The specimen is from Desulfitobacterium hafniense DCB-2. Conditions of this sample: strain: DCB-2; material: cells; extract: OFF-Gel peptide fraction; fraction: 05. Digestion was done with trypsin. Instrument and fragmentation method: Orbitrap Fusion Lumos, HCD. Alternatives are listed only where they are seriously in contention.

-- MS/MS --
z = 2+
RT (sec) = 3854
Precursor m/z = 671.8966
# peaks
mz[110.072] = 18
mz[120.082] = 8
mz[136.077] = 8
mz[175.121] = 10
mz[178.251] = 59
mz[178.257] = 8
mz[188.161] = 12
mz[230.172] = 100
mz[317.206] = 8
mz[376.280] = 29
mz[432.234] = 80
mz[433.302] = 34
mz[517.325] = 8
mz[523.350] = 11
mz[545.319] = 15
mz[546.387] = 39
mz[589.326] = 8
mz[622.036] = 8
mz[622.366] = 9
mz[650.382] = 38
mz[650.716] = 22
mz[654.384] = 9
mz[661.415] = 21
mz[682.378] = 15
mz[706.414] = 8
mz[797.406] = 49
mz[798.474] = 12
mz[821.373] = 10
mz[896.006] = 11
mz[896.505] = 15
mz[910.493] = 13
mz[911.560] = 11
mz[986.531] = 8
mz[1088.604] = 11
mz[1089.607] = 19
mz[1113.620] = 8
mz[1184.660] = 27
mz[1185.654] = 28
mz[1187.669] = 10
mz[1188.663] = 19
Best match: [TMT6plex]-SDLHDIGK[TMT6plex]
Probability correct: 99%
PTMs: a TMT 6/10/11-plex tag on the N-terminus and a TMT 6/10/11-plex tag on K8
Precursor error: +9.6 ppm
Explained intensity: 55%
Bonds covered: 7 of 7
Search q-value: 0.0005
Protein: Cobalamin B12-binding domain protein (Dhaf_1605, B8FPC9)
Location: 100-107
Order not fixed by the main ion series: none
Labelled peaks: 376.280 (y1); 433.302 (y2); 546.387 (y3); 661.415 (y4); 798.474 (y5); 911.560 (y6); 317.206 (b1); 432.234 (b2); 545.319 (b3); 682.378 (b4); 797.406 (b5); 910.493 (b6); 517.325 (a3); 654.384 (a4); 110.072 (H immonium); 230.172 (intact tag)